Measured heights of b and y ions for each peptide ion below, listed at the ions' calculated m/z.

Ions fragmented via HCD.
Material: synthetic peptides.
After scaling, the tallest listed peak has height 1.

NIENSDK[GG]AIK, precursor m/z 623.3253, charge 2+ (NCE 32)
- 147.113(0.14) <y1>
- 228.134(0.33) <b2>
- 260.197(0.05) <y2>
- 331.234(0.07) <y3>
- 357.177(0.11) <b3>
- 471.220(0.01) <b4>
- 509.762(0.02) <y8++>
- 558.252(0.01) <b5>
- 566.304(0.05) <y9++>
- 573.372(0.15) <y4>
- 688.399(0.08) <y5>
- 775.431(0.19) <y6>
- 889.474(0.45) <y7>
- 986.454(0.01) <b8>
- 1018.516(1.00) <y8>
- 1099.538(0.01) <b9>
- 1131.600(0.01) <y9>

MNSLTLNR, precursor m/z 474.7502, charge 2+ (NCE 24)
- 175.119(0.04) <y1>
- 246.091(0.57) <b2>
- 289.162(0.09) <y2>
- 333.123(0.23) <b3>
- 352.208(0.01) <y6++>
- 402.246(0.23) <y3>
- 409.230(0.04) <y7++>
- 446.207(0.02) <b4>
- 503.294(0.90) <y4>
- 547.254(0.01) <b5>
- 616.378(0.31) <y5>
- 703.410(1.00) <y6>
- 817.453(0.43) <y7>

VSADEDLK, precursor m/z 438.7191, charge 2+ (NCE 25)
- 147.113(0.03) <y1>
- 187.108(0.30) <b2>
- 260.197(0.14) <y2>
- 373.172(0.02) <b4>
- 389.185(0.03) <y7++>
- 504.266(0.06) <y4>
- 617.241(0.03) <b6>
- 619.293(0.13) <y5>
- 690.330(0.74) <y6>
- 777.362(1.00) <y7>

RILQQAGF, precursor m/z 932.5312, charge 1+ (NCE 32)
- 270.192(0.34) <b2>
- 383.277(0.64) <b3>
- 511.335(1.00) <b4>
- 639.394(0.51) <b5>
- 710.431(0.39) <b6>
- 767.452(0.25) <b7>

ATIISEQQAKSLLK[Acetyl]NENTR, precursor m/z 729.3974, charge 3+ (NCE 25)
- 173.092(0.04) <b2>
- 276.167(0.01) <y2>
- 286.176(0.09) <b3>
- 390.210(0.02) <y3>
- 399.260(0.06) <b4>
- 402.204(0.03) <y6++>
- 458.746(0.03) <y7++>
- 486.292(0.01) <b5>
- 519.252(0.02) <y4>
- 535.796(0.01) <b10++>
- 579.312(0.04) <b11++>
- 622.852(0.04) <y10++>
- 633.295(0.12) <y5>
- 658.370(0.04) <y11++>
- 722.399(0.05) <y12++>
- 786.429(0.10) <y13++>
- 803.401(0.13) <y6>
- 850.950(0.16) <y14++>
- 894.466(1.00) <y15++>
- 898.991(0.01) <b16++>
- 916.485(0.12) <y7>
- 942.489(0.07) <b9>
- 951.008(0.67) <y16++>
- 1007.550(0.21) <y17++>
- 1029.569(0.01) <y8>
- 1116.601(0.04) <y9>
- 1157.616(0.03) <b11>
- 1383.784(0.01) <b13>

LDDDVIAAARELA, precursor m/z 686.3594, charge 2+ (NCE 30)
- 203.139(0.02) <y2>
- 229.118(0.18) <b2>
- 344.145(0.12) <b3>
- 459.172(0.38) <b4>
- 488.283(0.09) <y4>
- 520.772(0.02) <b10++>
- 558.241(0.27) <b5>
- 559.320(0.22) <y5>
- 585.293(0.02) <b11++>
- 630.357(0.46) <y6>
- 671.325(0.04) <b6>
- 701.394(1.00) <y7>
- 742.362(0.02) <b7>
- 814.478(0.99) <y8>
- 913.547(0.13) <y9>
- 1028.573(0.08) <y10>
- 1040.537(0.03) <b10>
- 1143.600(0.11) <y11>
- 1169.580(0.07) <b11>
- 1258.627(0.07) <y12>